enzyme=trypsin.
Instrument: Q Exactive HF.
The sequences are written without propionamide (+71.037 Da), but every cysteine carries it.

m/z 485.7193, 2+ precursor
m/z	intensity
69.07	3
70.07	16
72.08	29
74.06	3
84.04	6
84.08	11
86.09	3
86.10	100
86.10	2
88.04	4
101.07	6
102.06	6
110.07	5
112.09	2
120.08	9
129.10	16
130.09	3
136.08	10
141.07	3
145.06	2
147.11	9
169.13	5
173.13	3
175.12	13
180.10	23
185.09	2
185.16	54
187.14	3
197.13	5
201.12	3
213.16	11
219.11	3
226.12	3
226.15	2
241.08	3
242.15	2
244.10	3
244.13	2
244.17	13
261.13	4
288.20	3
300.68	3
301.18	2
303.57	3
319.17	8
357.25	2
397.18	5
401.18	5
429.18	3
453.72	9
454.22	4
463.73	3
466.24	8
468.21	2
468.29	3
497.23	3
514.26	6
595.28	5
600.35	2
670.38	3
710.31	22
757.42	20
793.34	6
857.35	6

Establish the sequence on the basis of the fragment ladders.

Precursor m/z 485.7193 at 2+ works out to 969.424 Da neutral mass.

For the y series, read from the C-terminus and start from water plus a proton (19.018):
y1 175.12: +156.10 = R
y3 319.17: +144.05 = tentatively G + S, order unknown
y4 466.24: +147.07 = F
y5 595.28: +129.04 = E
y6 710.31: +115.03 = D
y7 857.35: +147.04 = M(+15.99)
Last y -> MH+ (whole peptide): 113.08 = L/I

These singly charged ions give only part of the sequence: LM[Oxidation]DEF[144.05 Da]R. Leu and Ile weigh the same, so both are written L.

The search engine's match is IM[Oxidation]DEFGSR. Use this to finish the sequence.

GS weighs 144.053, for the gap of 144.05.
Total: 969.423 Da calculated, 969.424 Da from the precursor.

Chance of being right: 99%
Peaks accounted for:
86.10: Imm-L/I
710.31: y6
175.12: y1
120.08: Imm-F
453.72: parent-CH4SO^2
466.24: y4
319.17: y3
793.34: y7-CH4SO
102.06: Imm-E
84.04: Imm-E-H2O
857.35: y7
595.28: y5
197.13: b2-CH4SO
397.18: y7-CH4SO^2
261.13: b2
88.04: Imm-D
429.18: y7^2
112.09: Imm-R-NH3